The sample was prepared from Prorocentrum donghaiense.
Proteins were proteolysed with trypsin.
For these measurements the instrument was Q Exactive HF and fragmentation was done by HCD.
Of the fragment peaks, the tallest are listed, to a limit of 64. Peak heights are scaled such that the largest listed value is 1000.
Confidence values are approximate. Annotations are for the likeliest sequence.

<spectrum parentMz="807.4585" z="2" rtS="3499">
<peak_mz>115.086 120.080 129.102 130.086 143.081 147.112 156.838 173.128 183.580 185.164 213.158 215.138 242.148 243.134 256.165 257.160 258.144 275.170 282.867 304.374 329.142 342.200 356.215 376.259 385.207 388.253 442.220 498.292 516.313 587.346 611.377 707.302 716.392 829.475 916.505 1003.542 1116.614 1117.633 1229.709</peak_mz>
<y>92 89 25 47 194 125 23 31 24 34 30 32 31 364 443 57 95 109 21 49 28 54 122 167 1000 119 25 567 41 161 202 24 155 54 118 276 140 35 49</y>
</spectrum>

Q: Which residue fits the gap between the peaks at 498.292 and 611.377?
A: The observed gap, 113.085, agrees with the residue mass of leucine or isoleucine (L/I), 113.084.

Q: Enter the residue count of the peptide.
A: Number of residues: 14.

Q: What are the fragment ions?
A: 147.112: y(1) +K; 275.170: y(2) +Q; 388.253: y(3) +I; 516.313: y(4) +Q; 587.346: y(5) +A; 716.392: y(6) +E; 829.475: y(7) +L; 916.505: y(8) +S; 1003.542: y(9) +S; 1116.614: y(10) +L; 1229.709: y(11) +L; 143.081: b(1) +[+43.0058]-V; 256.165: b(2) +I; 385.207: b(3) +E; 498.292: b(4) +L; 611.377: b(5) +L; 129.102: y(1)-H2O; 130.086: y(1)-NH3; 257.160: y(2)-H2O; 258.144: y(2)-NH3; 115.086: a(1); 215.138: int. IE-CO; 242.148: int. QI; 243.134: int. IE; 329.142: int. EAQ; 356.215: int. IEL

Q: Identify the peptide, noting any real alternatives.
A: [+43.0058]-VIELLSSLEAQIQK
Estimated confidence: 90%
Other possibilities: n/a

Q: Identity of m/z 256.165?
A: m/z 256.165, ion b(2), the first 2 residues (VI), charge 1+.

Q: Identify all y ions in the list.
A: y1, y2, y3, y4, y5, y6, y7, y8, y9, y10 and y11.

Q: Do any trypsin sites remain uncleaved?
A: No site was missed.